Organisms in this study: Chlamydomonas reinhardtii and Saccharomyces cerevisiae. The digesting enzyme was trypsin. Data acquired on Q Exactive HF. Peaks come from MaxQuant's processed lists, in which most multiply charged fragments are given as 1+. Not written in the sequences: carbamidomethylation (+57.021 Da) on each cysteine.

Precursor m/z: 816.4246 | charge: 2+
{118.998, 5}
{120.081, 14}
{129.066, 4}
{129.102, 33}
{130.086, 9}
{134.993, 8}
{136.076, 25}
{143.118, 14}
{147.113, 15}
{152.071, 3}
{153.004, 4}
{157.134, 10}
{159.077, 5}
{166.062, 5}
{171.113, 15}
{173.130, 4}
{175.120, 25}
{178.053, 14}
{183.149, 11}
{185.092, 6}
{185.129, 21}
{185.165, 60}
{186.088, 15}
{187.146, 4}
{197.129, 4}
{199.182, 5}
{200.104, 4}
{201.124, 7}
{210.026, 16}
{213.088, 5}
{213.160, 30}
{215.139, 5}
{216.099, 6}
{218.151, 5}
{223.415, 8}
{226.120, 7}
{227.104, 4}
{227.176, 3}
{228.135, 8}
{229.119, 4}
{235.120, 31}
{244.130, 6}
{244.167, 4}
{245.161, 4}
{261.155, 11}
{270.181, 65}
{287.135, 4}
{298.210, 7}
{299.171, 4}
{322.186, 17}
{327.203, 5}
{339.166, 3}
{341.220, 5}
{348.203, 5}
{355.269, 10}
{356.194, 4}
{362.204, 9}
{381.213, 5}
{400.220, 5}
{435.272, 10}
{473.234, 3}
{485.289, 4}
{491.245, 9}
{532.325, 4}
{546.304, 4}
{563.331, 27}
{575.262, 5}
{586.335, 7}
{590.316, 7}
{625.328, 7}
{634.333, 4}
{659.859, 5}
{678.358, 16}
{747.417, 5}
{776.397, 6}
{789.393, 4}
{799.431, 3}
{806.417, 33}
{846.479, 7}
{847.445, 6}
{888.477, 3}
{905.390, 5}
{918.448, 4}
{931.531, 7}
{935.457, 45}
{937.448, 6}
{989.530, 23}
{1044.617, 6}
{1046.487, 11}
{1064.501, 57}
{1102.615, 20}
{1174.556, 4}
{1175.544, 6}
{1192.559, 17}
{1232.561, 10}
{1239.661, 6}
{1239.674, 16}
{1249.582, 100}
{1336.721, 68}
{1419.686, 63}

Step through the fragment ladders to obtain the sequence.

Precursor m/z = 816.4246, charge = 2+, neutral mass = 1630.835 Da.

y ladder, starting at 19.018 for water plus a proton, read from the C-terminus:
y1 175.120: +156.102 = R
y2 322.186: +147.066 = F
y3 435.272: +113.086 = L/I
y4 563.331: +128.059 = Q
y5 678.358: +115.027 = D
y6 806.417: +128.059 = Q
y7 935.457: +129.040 = E
y8 1064.501: +129.044 = E
y9 1192.559: +128.058 = Q
y10 1249.582: +57.023 = G
y12 1419.686: +170.104 = a mass that would fit A + V, or G + L/I
Remainder from the last y ion to MH+: 212.16 = a mass that would fit L/I + V

For the b series, read from the N-terminus and start from a proton (1.007):
b2 213.160: +212.153 = a mass that would fit L/I + V
b3 270.181: +57.021 = G

From b 270.181, y 1249.582 and the neutral mass: 113.09 = L/I

Reading, N- to C-terminus: [212.153 Da]GLGQEEQDQLFR (unresolved stretches are given as masses). Each L may be isoleucine.

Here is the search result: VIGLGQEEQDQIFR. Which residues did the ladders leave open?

VI accounts for the 212.153 gap (calc. 212.152).
Its calculated mass is 1630.831 Da, and the precursor gives 1630.835.

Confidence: confident, 99%
Marked peaks:
mz,ion
175.120,y1
322.186,y2
435.272,y3
563.331,y4
678.358,y5
806.417,y6
935.457,y7
1064.501,y8
1192.559,y9
1249.582,y10
1419.686,y12
213.160,b2
270.181,b3
546.304,y4-NH3
789.393,y6-NH3
1046.487,y8-H2O
1174.556,y9-H2O
1175.544,y9-NH3
1232.561,y10-NH3
185.165,a2
143.118,internal IG-CO
171.113,internal IG
186.088,internal GQ
228.135,internal GLG
299.171,internal LGQ
341.220,internal IGLG
356.194,internal GLGQ
120.081,imm(F)